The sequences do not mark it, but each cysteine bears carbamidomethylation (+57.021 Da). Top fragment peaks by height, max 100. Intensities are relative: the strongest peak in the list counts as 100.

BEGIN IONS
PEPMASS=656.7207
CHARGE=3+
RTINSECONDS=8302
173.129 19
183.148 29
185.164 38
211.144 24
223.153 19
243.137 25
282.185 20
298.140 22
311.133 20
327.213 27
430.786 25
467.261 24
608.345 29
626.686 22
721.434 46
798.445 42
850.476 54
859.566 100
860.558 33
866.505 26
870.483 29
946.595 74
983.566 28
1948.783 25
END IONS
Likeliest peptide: GIRPPSLETASPLYLLLK
Estimated confidence: strong
Mods: none | Formula: C92H154N22O25 | Protein: Protein 4.2 (EPB42, P16452) | Residues: 463-480 | Species: Homo sapiens | Residues whose order the peaks leave open: G1-R3, P4-S6, T9-A10, P12-L15, L16-K18
Assigned peaks: 183.148 is internal-PL-CO; 211.144 is internal-PL; 327.213 is b(3); 467.261 is b(9)-H2O++; 608.345 is b(6); 721.434 is b(7); 798.445 is b(15)++; 850.476 is b(8); 859.566 is y(7); 946.595 is y(8)

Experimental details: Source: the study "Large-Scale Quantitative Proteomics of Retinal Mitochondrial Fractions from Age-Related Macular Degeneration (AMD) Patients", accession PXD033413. The sample was sourced from Homo sapiens. The sample: material: retinal pigment epithelium, organelle-enriched fraction; clinical group: early AMD (Minnesota Grading System stage 2). The protease used was trypsin. The instrument was Orbitrap Fusion Lumos.